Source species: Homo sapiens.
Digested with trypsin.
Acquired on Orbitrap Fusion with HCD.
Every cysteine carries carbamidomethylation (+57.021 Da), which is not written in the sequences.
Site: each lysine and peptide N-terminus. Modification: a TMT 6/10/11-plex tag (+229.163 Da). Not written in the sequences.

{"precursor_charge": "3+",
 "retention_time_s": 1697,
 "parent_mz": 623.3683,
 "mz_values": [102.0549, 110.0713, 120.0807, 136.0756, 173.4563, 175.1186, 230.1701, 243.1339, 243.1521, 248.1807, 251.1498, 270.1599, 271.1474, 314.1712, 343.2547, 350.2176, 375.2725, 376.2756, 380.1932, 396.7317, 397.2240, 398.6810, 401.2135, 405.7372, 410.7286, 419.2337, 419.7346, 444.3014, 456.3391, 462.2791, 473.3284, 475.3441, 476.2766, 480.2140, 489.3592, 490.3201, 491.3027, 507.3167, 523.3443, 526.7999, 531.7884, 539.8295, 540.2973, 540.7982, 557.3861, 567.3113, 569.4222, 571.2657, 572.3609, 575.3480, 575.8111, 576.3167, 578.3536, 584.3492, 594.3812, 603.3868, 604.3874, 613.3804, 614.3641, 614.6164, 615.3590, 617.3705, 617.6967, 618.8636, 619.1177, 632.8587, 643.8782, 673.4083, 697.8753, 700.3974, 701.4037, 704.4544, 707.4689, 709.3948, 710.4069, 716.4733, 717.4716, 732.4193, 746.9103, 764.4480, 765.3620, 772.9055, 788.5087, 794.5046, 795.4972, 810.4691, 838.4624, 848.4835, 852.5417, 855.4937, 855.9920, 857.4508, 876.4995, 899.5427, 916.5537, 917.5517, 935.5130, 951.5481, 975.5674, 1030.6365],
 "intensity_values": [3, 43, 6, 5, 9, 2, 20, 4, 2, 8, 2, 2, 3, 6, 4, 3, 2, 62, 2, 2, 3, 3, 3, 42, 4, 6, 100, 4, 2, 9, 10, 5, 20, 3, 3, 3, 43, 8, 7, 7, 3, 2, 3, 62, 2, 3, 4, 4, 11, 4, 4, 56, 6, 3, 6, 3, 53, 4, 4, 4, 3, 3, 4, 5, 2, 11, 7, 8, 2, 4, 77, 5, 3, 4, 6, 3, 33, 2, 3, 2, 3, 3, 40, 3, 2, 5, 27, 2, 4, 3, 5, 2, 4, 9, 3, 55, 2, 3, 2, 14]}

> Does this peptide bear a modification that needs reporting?
No modifications to list.

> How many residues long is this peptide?
Residue count: 12.

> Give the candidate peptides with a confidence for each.
LTQEHIEALLDK (99%)

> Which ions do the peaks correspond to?
imm. E 102.0549 | imm. H 110.0713 | whole tag 230.1701 | internal-IE 243.1339 | internal-HI 251.1498 | internal-IEA 314.1712 | b1 343.2547 | y1 376.2756 | internal-EHI 380.1932 | b5-H2O++ 410.7286 | b5++ 419.7346 | b2 444.3014 | b6++ 476.2766 | y2 491.3027 | b7-H2O++ 531.7884 | b7++ 540.7982 | b8-H2O++ 567.3113 | b3 572.3609 | y8-H2O++ 575.3480 | b8++ 576.3167 | y8++ 584.3492 | y3 604.3874 | precursor-H2O+++ 617.3705 | precursor-NH3+++ 617.6967 | b9++ 632.8587 | a4 673.4083 | b4 701.4037 | y4 717.4716 | b11++ 746.9103 | y5 788.5087 | a5 810.4691 | b5 838.4624 | y6-H2O 899.5427 | y6 917.5517 | b6 951.5481 | y7 1030.6365

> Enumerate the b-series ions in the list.
b1, b2, b3, b4, b5, b6, b7, b8, b9 and b11.

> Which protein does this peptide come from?
Serine/threonine-protein kinase B-raf (BRAF, P15056), residues 56 to 67.